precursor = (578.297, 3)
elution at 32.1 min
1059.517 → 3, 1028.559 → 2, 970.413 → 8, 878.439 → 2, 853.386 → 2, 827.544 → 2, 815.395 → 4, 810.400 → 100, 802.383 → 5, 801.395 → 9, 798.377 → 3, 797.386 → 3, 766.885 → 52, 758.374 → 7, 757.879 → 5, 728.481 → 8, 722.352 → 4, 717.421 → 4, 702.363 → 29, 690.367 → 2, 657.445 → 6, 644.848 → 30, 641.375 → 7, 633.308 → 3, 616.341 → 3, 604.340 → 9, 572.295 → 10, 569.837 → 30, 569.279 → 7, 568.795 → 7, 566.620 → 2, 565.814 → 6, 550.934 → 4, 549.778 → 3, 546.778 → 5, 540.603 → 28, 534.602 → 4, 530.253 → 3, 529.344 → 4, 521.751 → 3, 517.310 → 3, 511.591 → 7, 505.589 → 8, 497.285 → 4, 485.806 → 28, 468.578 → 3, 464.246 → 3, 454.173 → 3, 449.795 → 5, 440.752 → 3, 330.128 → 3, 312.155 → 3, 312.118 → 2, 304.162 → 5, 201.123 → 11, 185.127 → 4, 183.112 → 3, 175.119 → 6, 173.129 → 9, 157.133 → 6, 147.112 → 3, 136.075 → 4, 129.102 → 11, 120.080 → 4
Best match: ISEDGTHC(cam)IYRILR
Match confidence: almost certain, 99%
Monoisotopic mass: 1731.8726 Da
Bond coverage: 8 of 13
Assigned peaks:
1059.517 → 3 <unassigned>, 1028.559 → 2 <unassigned>, 970.413 → 8 <unassigned>, 878.439 → 2 <unassigned>, 853.386 → 2 <unassigned>, 827.544 → 2 <unassigned>, 815.395 → 4 <unassigned>, 810.400 → 100 <y_13++>, 802.383 → 5 <unassigned>, 801.395 → 9 <y_13-H2O++>, 798.377 → 3 <unassigned>, 797.386 → 3 <unassigned>, 766.885 → 52 <y_12++>, 758.374 → 7 <y_12-NH3++>, 757.879 → 5 <y_12-H2O++>, 728.481 → 8 <unassigned>, 722.352 → 4 <unassigned>, 717.421 → 4 <unassigned>, 702.363 → 29 <y_11++>, 690.367 → 2 <unassigned>, 657.445 → 6 <unassigned>, 644.848 → 30 <y_10++>, 641.375 → 7 <unassigned>, 633.308 → 3 <unassigned>, 616.341 → 3 <y_9++>, 604.340 → 9 <unassigned>, 572.295 → 10 <p-H2O+++>, 569.837 → 30 <unassigned>, 569.279 → 7 <unassigned>, 568.795 → 7 <unassigned>, 566.620 → 2 <unassigned>, 565.814 → 6 <y_8++>, 550.934 → 4 <unassigned>, 549.778 → 3 <unassigned>, 546.778 → 5 <unassigned>, 540.603 → 28 <y_13+++>, 534.602 → 4 <unassigned>, 530.253 → 3 <unassigned>, 529.344 → 4 <unassigned>, 521.751 → 3 <unassigned>, 517.310 → 3 <unassigned>, 511.591 → 7 <y_12+++>, 505.589 → 8 <unassigned>, 497.285 → 4 <y_7++>, 485.806 → 28 <unassigned>, 468.578 → 3 <y_11+++>, 464.246 → 3 <unassigned>, 454.173 → 3 <unassigned>, 449.795 → 5 <unassigned>, 440.752 → 3 <unassigned>, 330.128 → 3 <unassigned>, 312.155 → 3 <b_3-H2O>, 312.118 → 2 <unassigned>, 304.162 → 5 <unassigned>, 201.123 → 11 <b_2>, 185.127 → 4 <unassigned>, 183.112 → 3 <b_2-H2O>, 175.119 → 6 <y_1>, 173.129 → 9 <a_2>, 157.133 → 6 <unassigned>, 147.112 → 3 <unassigned>, 136.075 → 4 <immonium Y>, 129.102 → 11 <unassigned>, 120.080 → 4 <unassigned>

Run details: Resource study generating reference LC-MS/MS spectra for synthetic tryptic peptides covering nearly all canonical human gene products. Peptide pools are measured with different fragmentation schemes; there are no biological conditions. The spectra were recorded with HCD fragmentation. These are synthetic peptides, not a digest.